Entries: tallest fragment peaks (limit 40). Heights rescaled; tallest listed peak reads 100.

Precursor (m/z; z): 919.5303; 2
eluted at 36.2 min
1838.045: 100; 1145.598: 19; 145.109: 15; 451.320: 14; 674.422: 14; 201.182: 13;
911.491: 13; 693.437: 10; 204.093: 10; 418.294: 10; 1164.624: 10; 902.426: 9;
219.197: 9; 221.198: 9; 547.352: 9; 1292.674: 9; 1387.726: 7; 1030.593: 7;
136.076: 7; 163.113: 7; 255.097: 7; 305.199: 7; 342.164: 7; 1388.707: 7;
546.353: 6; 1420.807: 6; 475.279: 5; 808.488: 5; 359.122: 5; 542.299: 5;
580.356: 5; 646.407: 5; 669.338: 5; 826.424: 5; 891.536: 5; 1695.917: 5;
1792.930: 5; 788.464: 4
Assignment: [iTRAQ8plex]-LQQIQDDLEK[iTRAQ8plex]
Confidence in the match: 99%
Modified residues: an iTRAQ 8-plex tag on the N-terminus and an iTRAQ 8-plex tag on K10; Chemical formula: C66[13C]14H136N20[15N]2O26; Calculated mass: 1837.0407 Da; Share of listed intensity explained: 54%; Cleavages seen: 7 of 9; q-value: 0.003; Species: Arachis hypogaea; Precursor neutral mass: 1837.046 Da
Fragment matches:
- 418.29: b1
- 451.32: y1
- 546.35: b2
- 580.36: y2
- 646.41: a3
- 674.42: b3
- 693.44: y3
- 1030.59: b6
- 1145.60: b7
- 1164.62: y7
- 1292.67: y8
- 1387.73: b9
- 1838.05: precursor

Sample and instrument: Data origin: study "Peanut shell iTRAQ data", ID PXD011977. The sample was prepared from Arachis hypogaea. Sample conditions: run type: fraction series; material: shell; extract: high-pH reversed-phase peptide fraction; itraq channels: mixed treatment conditions. Proteins were cut into peptides with trypsin. Spectra were acquired on TripleTOF 5600.